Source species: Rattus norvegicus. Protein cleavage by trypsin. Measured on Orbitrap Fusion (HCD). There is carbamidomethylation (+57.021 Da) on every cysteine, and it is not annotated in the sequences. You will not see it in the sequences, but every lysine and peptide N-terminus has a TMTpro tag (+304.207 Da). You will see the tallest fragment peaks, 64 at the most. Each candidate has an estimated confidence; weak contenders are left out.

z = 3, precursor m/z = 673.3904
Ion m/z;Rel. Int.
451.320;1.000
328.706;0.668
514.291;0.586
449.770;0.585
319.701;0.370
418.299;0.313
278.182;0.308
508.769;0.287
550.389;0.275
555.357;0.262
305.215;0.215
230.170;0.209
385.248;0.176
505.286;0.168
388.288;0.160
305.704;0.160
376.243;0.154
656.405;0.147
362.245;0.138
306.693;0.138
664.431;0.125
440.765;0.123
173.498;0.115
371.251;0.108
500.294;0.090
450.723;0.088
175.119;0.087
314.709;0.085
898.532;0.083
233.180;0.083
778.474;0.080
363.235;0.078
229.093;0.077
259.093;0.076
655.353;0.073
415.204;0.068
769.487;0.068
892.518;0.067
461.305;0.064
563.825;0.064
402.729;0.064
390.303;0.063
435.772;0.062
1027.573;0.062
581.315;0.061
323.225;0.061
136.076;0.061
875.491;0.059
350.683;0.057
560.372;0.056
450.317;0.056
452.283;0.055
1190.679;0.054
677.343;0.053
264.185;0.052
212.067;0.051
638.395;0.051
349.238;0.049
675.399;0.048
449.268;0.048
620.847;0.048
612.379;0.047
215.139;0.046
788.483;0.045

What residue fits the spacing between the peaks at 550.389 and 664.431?
The gap is 114.042, which matches asparagine (N), residue mass 114.043.

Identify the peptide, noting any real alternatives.
  LHTLEEVNNNVK (prob. 99%)

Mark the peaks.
{"y1+": 451.320, "b3++": 328.706, "b6++": 514.291, "b5++": 449.770, "b3-H2O++": 319.701, "b1+": 418.299, "b2++": 278.182, "y2+": 550.389, "b2+": 555.357, "cleaved tag": 305.215, "b4++": 385.248, "b6-H2O++": 505.286, "b4-H2O++": 376.243, "b3+": 656.405, "y3+": 664.431, "b5-H2O++": 440.765, "b5+": 898.532, "y4+": 778.474, "internal NN": 229.093, "internal EE": 259.093, "b4+": 769.487, "y5+": 892.518, "b7++": 563.825, "a1+": 390.303, "b6+": 1027.573, "y5-NH3+": 875.491, "b3-H2O+": 638.395, "b8++": 620.847, "internal TL": 215.139}

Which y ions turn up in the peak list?
y1, y2, y3, y4 and y5.